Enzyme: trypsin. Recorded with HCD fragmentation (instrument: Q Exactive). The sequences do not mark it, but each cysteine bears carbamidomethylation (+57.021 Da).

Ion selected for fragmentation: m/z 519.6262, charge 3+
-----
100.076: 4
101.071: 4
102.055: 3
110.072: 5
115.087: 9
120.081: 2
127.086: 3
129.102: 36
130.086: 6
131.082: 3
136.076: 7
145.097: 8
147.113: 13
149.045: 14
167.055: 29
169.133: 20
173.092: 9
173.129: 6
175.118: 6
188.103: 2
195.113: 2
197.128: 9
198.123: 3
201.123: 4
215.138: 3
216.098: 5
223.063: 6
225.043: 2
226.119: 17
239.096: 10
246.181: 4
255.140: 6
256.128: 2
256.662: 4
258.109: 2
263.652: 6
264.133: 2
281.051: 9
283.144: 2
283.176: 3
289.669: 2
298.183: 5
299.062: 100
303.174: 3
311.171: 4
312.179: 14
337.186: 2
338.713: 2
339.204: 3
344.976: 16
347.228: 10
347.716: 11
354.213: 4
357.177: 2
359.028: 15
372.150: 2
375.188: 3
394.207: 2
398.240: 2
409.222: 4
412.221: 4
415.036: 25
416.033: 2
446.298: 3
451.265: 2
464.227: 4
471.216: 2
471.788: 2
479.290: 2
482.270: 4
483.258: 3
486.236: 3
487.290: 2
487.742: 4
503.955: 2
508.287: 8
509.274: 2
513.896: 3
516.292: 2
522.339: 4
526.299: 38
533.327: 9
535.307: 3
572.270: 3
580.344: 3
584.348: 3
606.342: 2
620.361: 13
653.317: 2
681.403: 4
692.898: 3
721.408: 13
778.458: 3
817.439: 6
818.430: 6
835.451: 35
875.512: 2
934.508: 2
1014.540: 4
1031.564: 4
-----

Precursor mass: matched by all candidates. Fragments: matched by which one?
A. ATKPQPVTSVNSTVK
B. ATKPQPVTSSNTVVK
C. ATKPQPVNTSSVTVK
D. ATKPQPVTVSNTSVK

C, that is, ATKPQPVNTSSVTVK. Matched ions (b and y): 13 for A, 14 for B, 16 for C and 12 for D.

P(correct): 0.99
Annotated peaks: 526.30 [b5] | 129.10 [y1-H2O] | 835.45 [y8] | 312.18 [b6 2+] | 721.41 [y7] | 147.11 [y1] | 620.36 [y6] | 347.23 [y3] | 173.09 [b2] | 533.33 [y5] | 145.10 [a2] | 508.29 [b5-H2O] | 130.09 [y1-NH3] | 255.14 [b5-NH3 2+] | 263.65 [b5 2+] | 818.43 [y8-NH3] | 817.44 [y8-H2O] | 354.21 [KPQ internal] | 246.18 [y2] | 1031.56 [y10] | 412.22 [PVNT internal] | 1014.54 [y10-NH3] | 101.07 [Q immonium] | 311.17 [PVN internal] | 409.22 [y8-H2O 2+] | 303.17 [b6-H2O 2+] | 215.14 [y4-NH3 2+] | 375.19 [TSSV internal] | 446.30 [y4] | 692.90 [y13 2+] | 283.18 [b3-H2O] | 516.29 [y10 2+] | 509.27 [b5-NH3] | 398.24 [b4] | 451.27 [KPQP internal]